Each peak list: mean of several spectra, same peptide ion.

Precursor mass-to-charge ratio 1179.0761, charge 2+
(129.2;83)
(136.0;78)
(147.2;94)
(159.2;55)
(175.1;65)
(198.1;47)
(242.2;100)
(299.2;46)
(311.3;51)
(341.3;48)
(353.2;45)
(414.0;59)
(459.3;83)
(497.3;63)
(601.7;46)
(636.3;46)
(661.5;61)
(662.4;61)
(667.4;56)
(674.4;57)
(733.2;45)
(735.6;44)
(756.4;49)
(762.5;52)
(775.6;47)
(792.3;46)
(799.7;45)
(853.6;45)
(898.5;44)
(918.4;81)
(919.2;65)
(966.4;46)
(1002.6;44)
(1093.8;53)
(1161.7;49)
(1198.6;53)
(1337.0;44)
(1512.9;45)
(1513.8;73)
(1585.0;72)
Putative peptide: GLAYVGTDYHSNILWDEYIK, high
Modifications: none
Molecular formula: C110H157N25O33
Calculated monoisotopic mass: 2356.1376 Da
Intensity explained: 27%
Bond coverage: 6 of 19
Identified fragments:
129.2  y1-H2O
136.0  imm Y
147.2  y1
159.2  imm W
242.2  b3
662.4  b7
667.4  y5
853.6  y6
966.4  y7

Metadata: Sample species: Zea mays. Fragmentation | HCD. Low-resolution MS/MS; allow 0.5 m/z on fragment masses.